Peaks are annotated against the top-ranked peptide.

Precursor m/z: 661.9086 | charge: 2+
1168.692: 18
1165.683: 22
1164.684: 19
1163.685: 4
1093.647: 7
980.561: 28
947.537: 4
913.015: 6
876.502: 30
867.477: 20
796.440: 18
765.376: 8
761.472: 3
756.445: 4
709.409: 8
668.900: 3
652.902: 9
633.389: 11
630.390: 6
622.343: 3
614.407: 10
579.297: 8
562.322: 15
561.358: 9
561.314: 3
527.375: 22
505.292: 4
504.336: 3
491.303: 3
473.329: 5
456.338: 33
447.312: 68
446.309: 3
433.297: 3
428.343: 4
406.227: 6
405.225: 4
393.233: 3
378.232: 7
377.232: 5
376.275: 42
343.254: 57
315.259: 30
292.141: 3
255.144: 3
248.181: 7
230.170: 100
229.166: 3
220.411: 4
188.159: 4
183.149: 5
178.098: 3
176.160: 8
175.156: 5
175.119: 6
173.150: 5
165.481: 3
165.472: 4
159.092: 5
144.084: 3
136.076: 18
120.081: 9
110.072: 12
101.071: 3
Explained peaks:
120.08: immonium F
230.17: tag ion
315.26: a1+
343.25: b1+
376.28: y1+
428.34: a2+
447.31: y2+
456.34: b2+
527.38: b3+
614.41: b4+
652.90: p-H2O++
709.41: y4+
761.47: b5+
796.44: y5+
867.48: y6+
876.50: b6+
947.54: b7+
980.56: y7+
Sequences that fit:
1) [+229.1629]-ILASFDAK[+229.1629]: 99%
Modifications: a TMT 6/10/11-plex tag on the N-terminus and a TMT 6/10/11-plex tag on K8
Calculated monoisotopic mass: 1321.8011 Da
Cleavages seen: 7 of 7
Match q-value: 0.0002
Observed mass: 1321.803 Da
Order taken from the database: none

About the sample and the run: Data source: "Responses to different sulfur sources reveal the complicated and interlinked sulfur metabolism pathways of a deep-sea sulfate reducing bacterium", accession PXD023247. Sample: Oceanidesulfovibrio marinus. Sample conditions: run type: fraction series; strain: CS1; material: cells. For digestion, trypsin was used. The peptide ions were fragmented by HCD; the mass spectrometer was Q Exactive Plus.